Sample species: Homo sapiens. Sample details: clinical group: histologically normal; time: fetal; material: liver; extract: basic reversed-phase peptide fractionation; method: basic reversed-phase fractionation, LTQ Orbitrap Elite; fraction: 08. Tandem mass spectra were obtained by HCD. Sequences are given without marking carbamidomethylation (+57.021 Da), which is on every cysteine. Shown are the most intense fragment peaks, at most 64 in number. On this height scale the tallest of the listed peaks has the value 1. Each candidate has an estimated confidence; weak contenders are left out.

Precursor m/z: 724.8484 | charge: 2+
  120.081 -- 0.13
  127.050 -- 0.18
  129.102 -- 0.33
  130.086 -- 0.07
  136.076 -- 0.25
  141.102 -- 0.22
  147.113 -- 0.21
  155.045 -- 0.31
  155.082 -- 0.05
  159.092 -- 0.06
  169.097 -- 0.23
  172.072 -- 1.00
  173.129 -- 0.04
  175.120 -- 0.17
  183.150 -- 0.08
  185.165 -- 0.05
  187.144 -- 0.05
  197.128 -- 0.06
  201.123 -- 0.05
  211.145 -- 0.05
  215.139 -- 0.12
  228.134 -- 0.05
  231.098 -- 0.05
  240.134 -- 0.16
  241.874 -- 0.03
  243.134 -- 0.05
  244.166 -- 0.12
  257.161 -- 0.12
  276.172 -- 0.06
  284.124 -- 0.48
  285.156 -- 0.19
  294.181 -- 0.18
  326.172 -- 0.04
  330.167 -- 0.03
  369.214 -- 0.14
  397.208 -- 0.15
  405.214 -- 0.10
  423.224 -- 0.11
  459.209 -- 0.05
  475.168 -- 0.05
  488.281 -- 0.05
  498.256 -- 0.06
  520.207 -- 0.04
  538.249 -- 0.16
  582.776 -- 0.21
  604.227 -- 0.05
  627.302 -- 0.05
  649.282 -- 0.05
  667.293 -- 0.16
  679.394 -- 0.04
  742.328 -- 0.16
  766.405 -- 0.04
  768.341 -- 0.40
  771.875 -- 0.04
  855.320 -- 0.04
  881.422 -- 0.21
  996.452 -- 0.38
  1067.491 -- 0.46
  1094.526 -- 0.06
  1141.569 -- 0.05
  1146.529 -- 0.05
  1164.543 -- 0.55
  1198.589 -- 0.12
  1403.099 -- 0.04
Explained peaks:
y1	147.113
y2	294.181
y3	423.224
y4	538.249
y5	667.293
y6	768.341
y7	881.422
y8	996.452
y9	1067.491
y10	1164.543
y10 2+	582.776
b2	172.072
b3	285.156
y1-H2O	129.102
y1-NH3	130.086
y2-H2O	276.172
y3-H2O	405.214
y5-H2O	649.282
y10-H2O	1146.529
b2-NH3	155.045
a3	257.161
int PA-CO	141.102
int PA	169.097
int LP-CO	183.150
int IT-CO	187.144
int IT-H2O	197.128
int LP	211.145
int IT	215.139
int NL	228.134
int TE	231.098
int PAD	284.124
int DIT	330.167
int LPAD	397.208
int DITE	459.209
int TEDE	475.168
int PADIT	498.256
int PADITE	627.302
imm F	120.081
Ranking: {"GNLPADITEDEFK": "99%"}
Elemental formula: C63H97N15O24
Mass error: -0.6 ppm
Matched intensity: 78%
Cleavages seen: 11 of 12
Protein: Splicing factor, proline- and glutamine-rich (SFPQ, P23246)
Location: 302-314
Organism: Homo sapiens
Neutral mass: 1447.682 Da
Order taken from the database: G1-N2